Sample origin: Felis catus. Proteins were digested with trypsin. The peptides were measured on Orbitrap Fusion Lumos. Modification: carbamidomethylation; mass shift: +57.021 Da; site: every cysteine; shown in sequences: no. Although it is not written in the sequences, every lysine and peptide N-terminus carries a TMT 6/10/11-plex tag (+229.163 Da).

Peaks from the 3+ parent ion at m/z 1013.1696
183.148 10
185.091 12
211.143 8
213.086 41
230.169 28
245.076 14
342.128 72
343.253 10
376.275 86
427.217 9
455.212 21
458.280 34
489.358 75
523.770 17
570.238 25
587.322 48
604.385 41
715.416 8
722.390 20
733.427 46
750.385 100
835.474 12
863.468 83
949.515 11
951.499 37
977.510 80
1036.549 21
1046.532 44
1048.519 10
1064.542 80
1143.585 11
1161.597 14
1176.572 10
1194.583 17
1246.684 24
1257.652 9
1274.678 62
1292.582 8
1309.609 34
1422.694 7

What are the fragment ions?
- 376.275: y1
- 489.358: y2
- 604.385: y3
- 733.427: y4
- 951.499: y6
- 1194.583: y8
- 1309.609: y9
- 1422.694: y10
- 343.253: b1
- 458.280: b2
- 587.322: b3
- 750.385: b4
- 863.468: b5
- 977.510: b6
- 1064.542: b7
- 1161.597: b8
- 1274.678: b9
- 715.416: y4-H2O
- 1048.519: y7-NH3
- 1176.572: y8-H2O
- 1292.582: y9-NH3
- 1046.532: b7-H2O
- 1143.585: b8-H2O
- 1257.652: b9-NH3
- 722.390: a4
- 835.474: a5
- 949.515: a6
- 1036.549: a7
- 1246.684: a9
- 183.148: int. PL-CO
- 185.091: int. SP
- 211.143: int. PL
- 213.086: int. PD
- 245.076: int. DE
- 342.128: int. PDE
- 455.212: int. LPDE
- 570.238: int. PDEID
- 230.169: cleaved tag

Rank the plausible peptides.
LDEYLNSPLPDEIDENSMEDIK (0.99)

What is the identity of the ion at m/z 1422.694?
What appears at m/z 1422.694 is y10, namely the last 10 residues (IDENSMEDIK), charge 1+.

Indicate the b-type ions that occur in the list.
b1, b2, b3, b4, b5, b6, b7, b8 and b9.

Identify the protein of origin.
Chloride intracellular channel protein (CLIC4, A0ABI8AD37), residues 151 to 172.

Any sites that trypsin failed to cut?
Zero.